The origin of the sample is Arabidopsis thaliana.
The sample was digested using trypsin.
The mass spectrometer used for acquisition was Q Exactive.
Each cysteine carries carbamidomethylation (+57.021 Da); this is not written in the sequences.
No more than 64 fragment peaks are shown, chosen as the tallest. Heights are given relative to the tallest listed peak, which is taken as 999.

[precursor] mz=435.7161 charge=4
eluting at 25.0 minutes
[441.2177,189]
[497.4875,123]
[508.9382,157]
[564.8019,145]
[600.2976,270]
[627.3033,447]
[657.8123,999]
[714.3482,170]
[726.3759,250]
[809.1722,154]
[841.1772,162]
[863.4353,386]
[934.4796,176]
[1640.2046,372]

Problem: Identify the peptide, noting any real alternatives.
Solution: NTPLDAGHAHVWHER (0.99)

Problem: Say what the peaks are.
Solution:
m/z 441.22: y3
m/z 600.30: y10^2
m/z 627.30: y4
m/z 657.81: y11^2
m/z 714.35: y12^2
m/z 726.38: y5
m/z 863.44: y6
m/z 934.48: y7

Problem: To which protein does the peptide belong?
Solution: Protein LIKE EARLY STARVATION, chloroplastic (LESV, Q5EAH9), residues 440 to 454; it is shared, with other genes numbering 3.

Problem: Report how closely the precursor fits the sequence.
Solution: Using the theoretical m/z of 435.7145, one obtains an error of +3.7 ppm.

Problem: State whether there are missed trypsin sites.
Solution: There are none.

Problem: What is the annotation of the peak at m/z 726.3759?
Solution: That peak, m/z 726.3759, is y5: the last 5 residues (VWHER), charge 1+.